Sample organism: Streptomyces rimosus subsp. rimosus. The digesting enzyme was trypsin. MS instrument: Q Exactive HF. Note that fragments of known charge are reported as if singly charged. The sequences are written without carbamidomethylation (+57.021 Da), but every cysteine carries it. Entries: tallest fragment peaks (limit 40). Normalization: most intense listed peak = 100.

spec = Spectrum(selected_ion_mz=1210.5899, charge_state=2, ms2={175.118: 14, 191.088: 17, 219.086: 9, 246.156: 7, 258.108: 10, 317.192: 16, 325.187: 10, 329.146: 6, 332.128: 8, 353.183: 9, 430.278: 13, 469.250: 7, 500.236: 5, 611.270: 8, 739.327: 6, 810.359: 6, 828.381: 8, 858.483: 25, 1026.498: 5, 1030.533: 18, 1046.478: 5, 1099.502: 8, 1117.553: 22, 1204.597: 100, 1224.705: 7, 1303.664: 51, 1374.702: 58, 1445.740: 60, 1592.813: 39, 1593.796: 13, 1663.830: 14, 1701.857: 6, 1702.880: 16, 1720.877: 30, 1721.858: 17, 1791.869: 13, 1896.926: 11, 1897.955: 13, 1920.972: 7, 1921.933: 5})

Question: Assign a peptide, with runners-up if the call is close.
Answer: {"EAGIEEAGAFAAVSSGDNSNIIAAR": "very strong"}

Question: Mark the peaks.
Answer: y12 at 1204.597, y15 at 1445.740, y14 at 1374.702, y13 at 1303.664, y16 at 1592.813, y18 at 1720.877, y8 at 858.483, y11 at 1117.553, y10 at 1030.533, y18-H2O at 1702.880, y3 at 317.192, y1 at 175.118, y17 at 1663.830, y19 at 1791.869, y4 at 430.278, b3 at 258.108, b4-H2O at 353.183, b9 at 828.381, b12-H2O at 1099.502, b6-H2O at 611.270, y2 at 246.156, y20 at 1920.972, int(EAGA) at 329.146, b8-H2O at 739.327, b9-H2O at 810.359, b5 at 500.236, b11 at 1046.478

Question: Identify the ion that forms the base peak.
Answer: Peak at m/z 1204.597, assigned y12: the last 12 residues (SSGDNSNIIAAR), charge 1+.

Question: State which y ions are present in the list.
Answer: y1, y2, y3, y4, y8, y10, y11, y12, y13, y14, y15, y16, y17, y18, y19 and y20.